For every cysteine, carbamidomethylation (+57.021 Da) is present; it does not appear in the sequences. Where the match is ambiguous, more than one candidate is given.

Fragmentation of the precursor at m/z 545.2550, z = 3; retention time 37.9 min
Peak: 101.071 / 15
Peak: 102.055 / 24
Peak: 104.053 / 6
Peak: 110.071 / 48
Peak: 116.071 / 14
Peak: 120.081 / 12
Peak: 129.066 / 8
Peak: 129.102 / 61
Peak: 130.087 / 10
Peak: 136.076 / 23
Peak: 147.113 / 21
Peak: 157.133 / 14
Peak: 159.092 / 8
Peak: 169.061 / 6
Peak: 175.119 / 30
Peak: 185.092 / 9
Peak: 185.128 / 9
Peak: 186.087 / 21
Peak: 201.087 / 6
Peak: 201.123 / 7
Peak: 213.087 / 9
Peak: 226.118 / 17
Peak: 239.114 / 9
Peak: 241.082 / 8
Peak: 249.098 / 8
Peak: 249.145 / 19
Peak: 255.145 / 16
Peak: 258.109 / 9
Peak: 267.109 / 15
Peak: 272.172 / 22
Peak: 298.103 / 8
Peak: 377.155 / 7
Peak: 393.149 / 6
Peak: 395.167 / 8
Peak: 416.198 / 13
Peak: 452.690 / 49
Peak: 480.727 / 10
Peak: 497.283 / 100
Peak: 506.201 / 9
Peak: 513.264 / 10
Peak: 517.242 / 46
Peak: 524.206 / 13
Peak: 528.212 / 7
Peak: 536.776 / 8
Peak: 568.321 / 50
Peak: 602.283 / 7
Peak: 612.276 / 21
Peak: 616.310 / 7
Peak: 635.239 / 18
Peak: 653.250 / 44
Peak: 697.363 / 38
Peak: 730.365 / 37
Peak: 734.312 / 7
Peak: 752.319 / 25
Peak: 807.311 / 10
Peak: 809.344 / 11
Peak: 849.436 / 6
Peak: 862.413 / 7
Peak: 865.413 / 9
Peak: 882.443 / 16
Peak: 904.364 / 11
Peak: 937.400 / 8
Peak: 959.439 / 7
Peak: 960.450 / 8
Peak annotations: 175.119 y_1; 272.172 y_2; 497.283 y_4; 249.145 y_4^2+; 568.321 y_5; 697.363 y_6; 882.443 y_8; 267.109 b_2; 395.167 b_4; 524.206 b_5; 653.250 b_6; 752.319 b_7; 809.344 b_8; 937.400 b_9; 255.145 y_2-17; 865.413 y_8-17; 249.098 b_2-18; 377.155 b_4-18; 506.201 b_5-18; 635.239 b_6-18; 734.312 b_7-18; 102.055 a_1; 239.114 a_2; 129.066 internal GA; 186.087 internal GQ; 201.087 internal AE; 226.118 internal PQ; 258.109 internal QE; 101.071 imm Q; 110.071 imm H
ID: EHGAEEVGQEAPQPR
Certainty: 0.99
Could also be: none close
Theoretical neutral mass: 1632.7492 Da
Mass error: -3.7 ppm
Backbone bonds with an ion: 11 of 14
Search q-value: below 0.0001
Source protein: Uncharacterized protein (DPMN_011343, A0A9D4S2E2)
Neutral mass: 1632.743 Da

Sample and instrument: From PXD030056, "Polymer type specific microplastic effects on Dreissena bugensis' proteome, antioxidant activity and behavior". The biological material was derived from Dreissena rostriformis bugensis. Sample details: material: digestive gland. The protease here was trypsin. MS/MS acquired on Q Exactive HF-X.